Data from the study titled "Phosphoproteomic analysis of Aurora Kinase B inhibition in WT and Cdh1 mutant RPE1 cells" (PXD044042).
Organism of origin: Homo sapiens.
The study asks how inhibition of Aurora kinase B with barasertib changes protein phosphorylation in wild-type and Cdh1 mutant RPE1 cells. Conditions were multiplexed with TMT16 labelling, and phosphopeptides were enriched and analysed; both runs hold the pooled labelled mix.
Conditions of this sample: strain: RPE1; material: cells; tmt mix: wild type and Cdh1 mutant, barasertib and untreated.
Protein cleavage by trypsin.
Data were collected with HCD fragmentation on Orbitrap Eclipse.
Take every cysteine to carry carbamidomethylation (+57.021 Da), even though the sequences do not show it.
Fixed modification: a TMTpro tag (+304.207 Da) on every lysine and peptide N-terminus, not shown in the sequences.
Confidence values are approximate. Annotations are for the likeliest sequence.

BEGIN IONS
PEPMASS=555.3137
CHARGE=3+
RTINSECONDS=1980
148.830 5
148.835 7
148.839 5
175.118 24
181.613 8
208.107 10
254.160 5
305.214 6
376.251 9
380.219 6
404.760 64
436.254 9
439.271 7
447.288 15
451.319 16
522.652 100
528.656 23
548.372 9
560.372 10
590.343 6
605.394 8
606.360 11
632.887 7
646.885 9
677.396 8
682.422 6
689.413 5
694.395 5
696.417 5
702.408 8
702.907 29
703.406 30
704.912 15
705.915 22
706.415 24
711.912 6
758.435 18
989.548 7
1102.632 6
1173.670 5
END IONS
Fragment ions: 522.652 is prec-H3PO4 3+, 404.760 is y7 2+, 175.118 is y1, 758.435 is b5-H3PO4, 447.288 is b2, 560.372 is b3, 646.885 is b10-H3PO4 2+, 376.251 is b1, 439.271 is y8-H3PO4 2+, 590.343 is b9-H3PO4 2+, 305.214 is tag ion, 689.413 is b4, 696.417 is b11-H3PO4 2+, 254.160 is internal-PR
Possible identities:
* AALES(ph)PRPALVR: firm, 99%
Mods: phosphorylation on S5 | Chemical formula: C64[13C]7H124N19[15N]2O22P | Explained intensity: 49% | Backbone bonds with an ion: 6 of 11 | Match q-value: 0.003 | Source protein: Na(+)/H(+) exchange regulatory cofactor NHE-RF1 (NHERF1, O14745) | Residues: 276-287 | Organism: Homo sapiens | Measured neutral mass: 1662.919 Da | Peptide ends: one end was not made by the enzyme